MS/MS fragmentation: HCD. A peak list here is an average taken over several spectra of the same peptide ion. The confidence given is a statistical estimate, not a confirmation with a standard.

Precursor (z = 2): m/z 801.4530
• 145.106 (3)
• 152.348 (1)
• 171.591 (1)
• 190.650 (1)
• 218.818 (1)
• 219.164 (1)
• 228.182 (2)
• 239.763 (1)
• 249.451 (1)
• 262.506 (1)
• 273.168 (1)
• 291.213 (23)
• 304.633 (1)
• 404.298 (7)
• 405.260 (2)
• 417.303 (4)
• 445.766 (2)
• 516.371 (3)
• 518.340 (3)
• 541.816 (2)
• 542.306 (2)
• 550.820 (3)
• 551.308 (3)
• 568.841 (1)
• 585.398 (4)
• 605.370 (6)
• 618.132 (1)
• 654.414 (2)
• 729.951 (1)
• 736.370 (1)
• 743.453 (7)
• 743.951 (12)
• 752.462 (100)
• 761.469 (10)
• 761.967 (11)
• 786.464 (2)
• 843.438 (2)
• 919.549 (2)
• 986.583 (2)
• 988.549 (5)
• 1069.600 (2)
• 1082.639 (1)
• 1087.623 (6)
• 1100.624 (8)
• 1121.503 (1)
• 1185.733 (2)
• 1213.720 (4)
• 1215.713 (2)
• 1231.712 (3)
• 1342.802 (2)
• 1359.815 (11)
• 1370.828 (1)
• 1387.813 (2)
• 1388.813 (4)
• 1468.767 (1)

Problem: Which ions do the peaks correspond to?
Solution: y1 at 291.213 | y2 at 404.298 | y3 at 518.340 | y4 at 605.370 | b1 at 417.303 | b2 at 516.371 | y8-H3PO4 at 988.549 | y9-H3PO4 at 1087.623 | b3-H3PO4 at 585.398 | b5-H3PO4 at 786.464 | b7-H3PO4 at 986.583 | b8-H3PO4 at 1100.624 | b8-H3PO4 2+ at 550.820 | b9-H3PO4 at 1213.720 | precursor-H3PO4 2+ at 752.462 | tag ion at 145.106

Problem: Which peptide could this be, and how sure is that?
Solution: [+144.1021]-K[+144.1021]VS[+79.9663]SNLSNIK[+144.1021]
Certainty: highly likely, 90%
Other candidates: [+144.1021]-K[+144.1021]VSS[+79.9663]NLSNIK[+144.1021] (less likely, 10%)
The peaks do not settle the modification site.

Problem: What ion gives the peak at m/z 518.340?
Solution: m/z 518.340 is y3: the last 3 residues (NIK), charge 1+.

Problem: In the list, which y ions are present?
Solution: y1, y2, y3 and y4.